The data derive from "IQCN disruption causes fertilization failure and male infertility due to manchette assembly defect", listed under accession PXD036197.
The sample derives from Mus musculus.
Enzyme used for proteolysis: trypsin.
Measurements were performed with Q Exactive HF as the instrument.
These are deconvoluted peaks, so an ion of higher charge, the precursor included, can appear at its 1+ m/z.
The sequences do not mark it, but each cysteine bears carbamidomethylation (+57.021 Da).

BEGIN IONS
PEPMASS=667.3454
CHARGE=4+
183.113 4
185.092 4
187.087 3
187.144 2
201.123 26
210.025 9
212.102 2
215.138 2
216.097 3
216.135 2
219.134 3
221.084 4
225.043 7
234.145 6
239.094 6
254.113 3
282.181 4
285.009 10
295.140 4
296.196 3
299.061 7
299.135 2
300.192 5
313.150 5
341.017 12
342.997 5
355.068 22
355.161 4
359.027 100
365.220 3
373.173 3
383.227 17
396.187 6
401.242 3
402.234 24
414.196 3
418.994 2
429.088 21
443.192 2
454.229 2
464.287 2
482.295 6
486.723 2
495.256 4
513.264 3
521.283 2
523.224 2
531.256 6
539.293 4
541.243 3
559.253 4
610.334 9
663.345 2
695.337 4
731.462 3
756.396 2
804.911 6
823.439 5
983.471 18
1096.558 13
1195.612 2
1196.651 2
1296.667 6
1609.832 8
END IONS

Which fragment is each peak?
| m/z | ion |
|---|---|
| 234.145 | y2 |
| 402.234 | y4 |
| 539.293 | y5 |
| 610.334 | y6 |
| 823.439 | y8 |
| 983.471 | y9 |
| 1096.558 | y10 |
| 1195.612 | y11 |
| 1296.667 | y12 |
| 804.911 | y15++ |
| 201.123 | b2 |
| 300.192 | b3 |
| 401.242 | b4 |
| 216.135 | y2-H2O |
| 521.283 | y5-H2O |
| 183.113 | b2-H2O |
| 282.181 | b3-H2O |
| 383.227 | b4-H2O |
| 482.295 | b5-H2O |
| 295.140 | int PSQ-H2O |
| 313.150 | int PSQ |
| 373.173 | int PSST |
| 414.196 | int PSQT |
| 513.264 | int PSQTV |
| 559.253 | int PSSTW |

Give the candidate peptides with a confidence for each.
- SLVTVPSSTWPSQTVICNVAHPASK 99%

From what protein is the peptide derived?
Ig gamma-3 chain C region (P03987), residues 65 to 89 (other genes whose proteins hold it: 1).

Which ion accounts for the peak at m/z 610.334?
m/z 610.334 is labelled y6, which refers to the last 6 residues (AHPASK), charge 1+.